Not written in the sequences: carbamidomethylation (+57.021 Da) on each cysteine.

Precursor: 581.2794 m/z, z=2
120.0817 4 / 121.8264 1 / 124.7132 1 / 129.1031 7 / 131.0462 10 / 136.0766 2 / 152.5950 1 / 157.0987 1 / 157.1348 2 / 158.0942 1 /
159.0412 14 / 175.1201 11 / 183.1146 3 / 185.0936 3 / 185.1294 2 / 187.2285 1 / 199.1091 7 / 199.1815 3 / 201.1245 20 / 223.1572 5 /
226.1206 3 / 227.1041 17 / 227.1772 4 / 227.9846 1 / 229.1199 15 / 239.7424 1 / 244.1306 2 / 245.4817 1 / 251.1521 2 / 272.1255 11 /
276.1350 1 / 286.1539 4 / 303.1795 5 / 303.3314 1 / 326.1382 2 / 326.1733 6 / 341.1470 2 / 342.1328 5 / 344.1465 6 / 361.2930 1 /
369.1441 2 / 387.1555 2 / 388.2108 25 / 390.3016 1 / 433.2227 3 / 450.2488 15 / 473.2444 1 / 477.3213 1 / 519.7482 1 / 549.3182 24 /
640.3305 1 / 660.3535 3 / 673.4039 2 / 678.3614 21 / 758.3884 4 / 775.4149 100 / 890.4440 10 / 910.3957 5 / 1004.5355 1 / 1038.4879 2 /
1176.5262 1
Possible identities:
#1 [Carbamyl]-DLDPEVFQR | 90%
PTMs: carbamylation on the N-terminus; Chemical formula: C50H76N14O18; Intensity explained: 82%; Bond coverage: 8 of 8; Observed mass: 1160.544 Da; Residues whose order the peaks leave open: none
Fragment matches: 120.08 [immonium F] | 131.05 [a(1)] | 158.09 [y(1)-NH3] | 159.04 [b(1)] | 175.12 [y(1)] | 199.11 [internal-PE-CO] | 201.12 [internal-LD-CO] | 227.10 [internal-PE] | 229.12 [internal-LD] | 244.13 [a(2)] | 272.13 [b(2)] | 276.14 [internal-FQ] | 286.15 [y(2)-NH3] | 303.18 [y(2)] | 326.17 [internal-LDP] | 342.13 [internal-DPE] | 369.14 [b(3)-H2O] | 387.16 [b(3)] | 388.21 [y(6)++] | 433.22 [y(3)-NH3] | 450.25 [y(3)] | 473.24 [internal-PEVF] | 549.32 [y(4)] | 660.35 [y(5)-H2O] | 678.36 [y(5)] | 758.39 [y(6)-NH3] | 775.41 [y(6)] | 890.44 [y(7)]

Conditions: Cleaved with trypsin. Precursors were fragmented using HCD; instrument: Orbitrap Exploris 480.